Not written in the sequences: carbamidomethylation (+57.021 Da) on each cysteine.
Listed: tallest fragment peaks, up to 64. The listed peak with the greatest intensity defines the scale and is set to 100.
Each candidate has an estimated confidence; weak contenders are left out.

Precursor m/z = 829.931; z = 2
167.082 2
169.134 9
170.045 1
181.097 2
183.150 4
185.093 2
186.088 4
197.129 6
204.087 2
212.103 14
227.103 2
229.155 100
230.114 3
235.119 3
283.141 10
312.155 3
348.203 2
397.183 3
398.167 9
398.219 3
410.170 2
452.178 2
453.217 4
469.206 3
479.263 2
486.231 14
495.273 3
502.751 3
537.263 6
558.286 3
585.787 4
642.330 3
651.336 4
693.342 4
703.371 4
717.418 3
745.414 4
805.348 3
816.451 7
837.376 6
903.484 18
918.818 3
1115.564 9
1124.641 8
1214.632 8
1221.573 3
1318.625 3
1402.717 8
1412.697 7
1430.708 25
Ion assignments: 167.08 -> internal SP-H2O; 183.15 -> a2; 185.09 -> internal SP; 227.10 -> internal EP; 229.16 -> y2; 235.12 -> internal PH; 312.16 -> internal PDV; 348.20 -> b3; 398.22 -> internal HFL; 495.27 -> b4; 558.29 -> b10++; 642.33 -> b12-H2O++; 651.34 -> b12++; 703.37 -> internal PHFLHA; 717.42 -> a6; 745.41 -> b6; 816.45 -> b7; 903.48 -> b8; 1115.56 -> b10; 1214.63 -> b11; 1402.72 -> a13; 1412.70 -> b13-H2O; 1430.71 -> b13
Match: LPHFLHASPDVSEPI (near certain, 99%)
Monoisotopic mass: 1657.8464 Da; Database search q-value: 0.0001; Protein: Platelet glycoprotein 4 (Cd36, Q08857); Location: 343-357; Organism: Mus musculus

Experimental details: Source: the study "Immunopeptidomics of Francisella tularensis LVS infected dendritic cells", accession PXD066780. The peptides went into the measurement without being digested by a protease. The instrument used was Q Exactive.